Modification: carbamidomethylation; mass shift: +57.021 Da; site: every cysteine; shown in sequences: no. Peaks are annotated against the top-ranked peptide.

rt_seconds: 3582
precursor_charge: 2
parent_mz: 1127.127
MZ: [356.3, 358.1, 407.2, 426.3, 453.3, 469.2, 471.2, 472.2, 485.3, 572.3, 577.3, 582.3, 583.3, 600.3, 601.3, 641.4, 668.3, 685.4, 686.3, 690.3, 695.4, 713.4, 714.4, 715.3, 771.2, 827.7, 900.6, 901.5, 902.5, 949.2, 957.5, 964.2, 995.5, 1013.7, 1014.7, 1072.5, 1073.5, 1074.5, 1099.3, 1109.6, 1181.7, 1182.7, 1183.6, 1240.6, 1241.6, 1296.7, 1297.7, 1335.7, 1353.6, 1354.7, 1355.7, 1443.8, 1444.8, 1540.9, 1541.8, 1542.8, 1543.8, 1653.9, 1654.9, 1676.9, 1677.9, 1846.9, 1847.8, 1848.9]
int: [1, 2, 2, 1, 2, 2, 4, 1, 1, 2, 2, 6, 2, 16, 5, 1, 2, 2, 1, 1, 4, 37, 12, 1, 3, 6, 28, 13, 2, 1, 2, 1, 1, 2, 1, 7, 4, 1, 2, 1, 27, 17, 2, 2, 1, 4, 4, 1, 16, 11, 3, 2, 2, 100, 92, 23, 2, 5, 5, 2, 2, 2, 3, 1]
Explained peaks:
358.1 b3
407.2 y3
471.2 b4
472.2 b4 13C
577.3 y5
582.3 b5-18
583.3 b5-18 13C
600.3 b5
601.3 b5 13C
685.4 a6
690.3 y6
695.4 b6-18
713.4 b6
714.4 b6 13C
827.7 y15^2
900.6 y8
901.5 y8 13C
957.5 b8
1013.7 y9
1014.7 y9 13C
1072.5 b9
1073.5 b9 13C
1181.7 y11
1182.7 y11 13C
1240.6 b11
1241.6 b11 13C
1296.7 y12
1297.7 y12 13C
1335.7 b12-18
1353.6 b12
1354.7 b12 13C
1540.9 y14
1541.8 y14 13C
1653.9 y15
1654.9 y15 13C
1676.9 b15
1677.9 b15 13C
1846.9 b17
1847.8 b17 13C
Peptide matches:
  DLELEIPFDPAIPLLGIYPK | high, 99%
Calculated monoisotopic mass: 2252.2344 Da | Explained intensity: 88% | Backbone bonds with an ion: 11 of 19 | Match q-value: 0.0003 | Neutral mass: 2252.239 Da | Residues whose order the peaks leave open: D1-E3, P7-F8, P10-A11, P13-L14, G16-I17, Y18-K20

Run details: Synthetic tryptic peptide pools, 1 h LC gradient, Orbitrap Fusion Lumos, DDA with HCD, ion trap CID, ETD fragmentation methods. Recorded for this sample: run type: standard; material: synthetic tryptic peptide pool. The fragmentation method was CID. Fragment masses are of low resolution, good to about 0.5 m/z. Sample: chemically synthesised peptides.